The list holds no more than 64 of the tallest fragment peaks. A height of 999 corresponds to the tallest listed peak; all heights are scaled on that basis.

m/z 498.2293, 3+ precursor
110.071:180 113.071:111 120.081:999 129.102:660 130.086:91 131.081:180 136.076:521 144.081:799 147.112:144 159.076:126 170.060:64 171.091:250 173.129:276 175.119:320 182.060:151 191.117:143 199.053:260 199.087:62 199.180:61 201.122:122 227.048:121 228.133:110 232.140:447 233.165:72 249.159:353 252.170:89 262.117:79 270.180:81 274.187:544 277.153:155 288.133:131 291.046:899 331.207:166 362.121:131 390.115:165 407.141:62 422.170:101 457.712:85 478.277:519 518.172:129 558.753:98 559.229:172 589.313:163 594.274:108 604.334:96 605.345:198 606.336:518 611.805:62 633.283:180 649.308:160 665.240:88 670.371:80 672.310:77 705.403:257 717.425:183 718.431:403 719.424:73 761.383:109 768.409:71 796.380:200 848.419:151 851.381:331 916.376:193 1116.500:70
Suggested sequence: GTFASLS[Formyl]ELHC[Carbamidomethyl]DK
Assignment confidence: 70%
Other contenders: other (confidence 30%)
Precursor neutral mass: 1491.666 Da
Fragment ions: [(110.071, "imm(H)"), (120.081, "imm(F)"), (129.102, "y1-H2O"), (130.086, "y1-NH3"), (131.081, "a2"), (147.112, "y1"), (159.076, "b2"), (288.133, "b3-H2O"), (422.170, "y3"), (558.753, "y9++"), (559.229, "y4"), (594.274, "y10++"), (672.310, "y5"), (916.376, "y7"), (1116.500, "y9")]

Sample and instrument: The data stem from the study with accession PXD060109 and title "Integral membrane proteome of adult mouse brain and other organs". The sample material stems from Mus musculus. Recorded for this sample: genotype: wild type; material: spleen; extract: integral membrane fraction (carbonate-extracted); time: adult. The proteins were cleaved with trypsin.